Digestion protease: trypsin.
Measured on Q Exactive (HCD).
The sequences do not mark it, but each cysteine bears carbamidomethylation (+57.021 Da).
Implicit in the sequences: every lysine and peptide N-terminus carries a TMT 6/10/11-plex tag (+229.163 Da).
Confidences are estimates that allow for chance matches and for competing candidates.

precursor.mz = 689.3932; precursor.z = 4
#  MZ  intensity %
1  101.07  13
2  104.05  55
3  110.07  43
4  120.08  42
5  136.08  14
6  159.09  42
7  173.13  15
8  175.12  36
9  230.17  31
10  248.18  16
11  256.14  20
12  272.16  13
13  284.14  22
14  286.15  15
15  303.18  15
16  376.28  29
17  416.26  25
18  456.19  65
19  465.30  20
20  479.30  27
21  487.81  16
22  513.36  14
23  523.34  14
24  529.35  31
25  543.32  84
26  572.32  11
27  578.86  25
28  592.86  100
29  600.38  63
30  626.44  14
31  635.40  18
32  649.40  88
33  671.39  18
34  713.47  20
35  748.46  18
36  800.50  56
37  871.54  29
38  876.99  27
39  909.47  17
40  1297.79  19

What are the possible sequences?
IGLIHGHQVIPWGDMASLALLQR
Estimated confidence: 0.99

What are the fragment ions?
[(101.07, "imm Q"), (104.05, "imm M"), (110.07, "imm H"), (159.09, "imm W"), (175.12, "y_1"), (230.17, "tag ion"), (256.14, "int(PW-CO)"), (272.16, "int(ASL)"), (284.14, "int(PW)"), (286.15, "y_2-NH3"), (303.18, "y_2"), (416.26, "y_3"), (456.19, "int(PWGD)"), (479.30, "b_7^2"), (513.36, "b_3"), (529.35, "y_4"), (543.32, "b_8^2"), (592.86, "b_9^2"), (600.38, "y_5"), (626.44, "b_4"), (649.40, "b_10^2"), (713.47, "y_6"), (800.50, "y_7"), (871.54, "y_8"), (876.99, "b_14^2"), (1297.79, "b_10")]

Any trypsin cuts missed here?
No missed sites.